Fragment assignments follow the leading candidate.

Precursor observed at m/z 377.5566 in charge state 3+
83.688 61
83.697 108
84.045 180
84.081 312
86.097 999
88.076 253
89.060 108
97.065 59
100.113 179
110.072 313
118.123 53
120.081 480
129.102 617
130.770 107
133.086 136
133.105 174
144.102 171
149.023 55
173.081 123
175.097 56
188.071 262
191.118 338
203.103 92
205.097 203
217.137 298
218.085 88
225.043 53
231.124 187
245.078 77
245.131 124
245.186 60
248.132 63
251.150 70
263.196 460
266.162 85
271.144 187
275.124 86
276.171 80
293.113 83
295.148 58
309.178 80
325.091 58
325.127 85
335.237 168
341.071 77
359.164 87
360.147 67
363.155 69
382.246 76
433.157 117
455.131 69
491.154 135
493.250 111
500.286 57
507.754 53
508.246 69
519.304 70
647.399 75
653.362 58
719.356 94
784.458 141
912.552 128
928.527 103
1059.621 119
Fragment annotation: 245.19: y2, 382.25: y3, 519.30: y4, 647.40: y5, 784.46: y6, 912.55: y7, 1059.62: y8, 500.29: b8^2+, 191.12: a2, 84.08: K-NH3 immonium, 86.10: L/I immonium, 110.07: H immonium, 120.08: F immonium
Peptide: AFKHKHHLI
Confidence in the match: 0.99
Modified residues: none
Mass error: -2.6 ppm
Residues the ladder does not order: none

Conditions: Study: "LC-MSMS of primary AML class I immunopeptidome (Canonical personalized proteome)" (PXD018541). The biological source of the sample is Homo sapiens. The sample: material: leukemic blasts; clinical group: acute myeloid leukemia; extract: MHC class I peptides. The peptides went into the measurement without being digested by a protease. Instrument = Q Exactive HF.